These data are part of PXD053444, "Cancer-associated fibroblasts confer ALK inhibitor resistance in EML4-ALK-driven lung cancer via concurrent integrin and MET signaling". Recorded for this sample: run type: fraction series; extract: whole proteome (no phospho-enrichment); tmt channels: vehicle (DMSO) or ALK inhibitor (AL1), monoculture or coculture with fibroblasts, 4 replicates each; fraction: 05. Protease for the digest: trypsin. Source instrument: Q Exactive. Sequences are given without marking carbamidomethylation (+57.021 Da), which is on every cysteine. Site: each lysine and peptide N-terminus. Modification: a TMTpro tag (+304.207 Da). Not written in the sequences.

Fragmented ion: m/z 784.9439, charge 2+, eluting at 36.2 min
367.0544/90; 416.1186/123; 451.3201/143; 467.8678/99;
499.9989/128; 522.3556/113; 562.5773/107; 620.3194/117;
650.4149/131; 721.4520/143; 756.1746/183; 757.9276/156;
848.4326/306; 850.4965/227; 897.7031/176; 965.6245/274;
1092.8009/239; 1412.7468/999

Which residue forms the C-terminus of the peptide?
K, that is, lysine.

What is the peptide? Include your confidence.
GEEVEAGAAK [confident, 99%]

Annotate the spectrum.
- y1, 451.3201
- y2, 522.3556
- y4, 650.4149
- y5, 721.4520
- y6, 850.4965
- b3, 620.3194
- b5, 848.4326